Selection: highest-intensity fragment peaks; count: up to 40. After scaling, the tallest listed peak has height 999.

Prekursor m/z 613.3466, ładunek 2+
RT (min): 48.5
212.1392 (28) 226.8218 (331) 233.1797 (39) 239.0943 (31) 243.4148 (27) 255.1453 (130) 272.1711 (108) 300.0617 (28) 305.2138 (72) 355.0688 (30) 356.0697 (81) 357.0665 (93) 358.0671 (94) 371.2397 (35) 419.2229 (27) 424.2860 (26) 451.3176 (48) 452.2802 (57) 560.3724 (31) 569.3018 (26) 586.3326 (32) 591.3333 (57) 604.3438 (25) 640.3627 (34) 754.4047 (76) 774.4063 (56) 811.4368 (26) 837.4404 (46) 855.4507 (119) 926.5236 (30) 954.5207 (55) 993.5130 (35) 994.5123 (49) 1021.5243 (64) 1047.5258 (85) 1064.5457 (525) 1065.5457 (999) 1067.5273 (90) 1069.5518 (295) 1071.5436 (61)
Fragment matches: 272.1711: y_2; 371.2397: y_3; 586.3326: y_5; 774.4063: y_7; 452.2802: b_1; 640.3627: b_3; 754.4047: b_4; 855.4507: b_5; 954.5207: b_6; 255.1453: y_2-NH3; 569.3018: y_5-NH3; 837.4404: b_5-H2O; 424.2860: a_1; 926.5236: a_6; 604.3438: precursor-H2O++; 305.2138: tag ion
Hits:
1) (+304.21)-FSTNTVPR (99%)
Formula: C48[13C]7H89N13[15N]2O16 | Calculated mass: 1224.6787 Da | Bond coverage: 5 of 7 | Neutral mass: 1224.679 Da

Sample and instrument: Protease used: trypsin. Recorded on Orbitrap Fusion Lumos.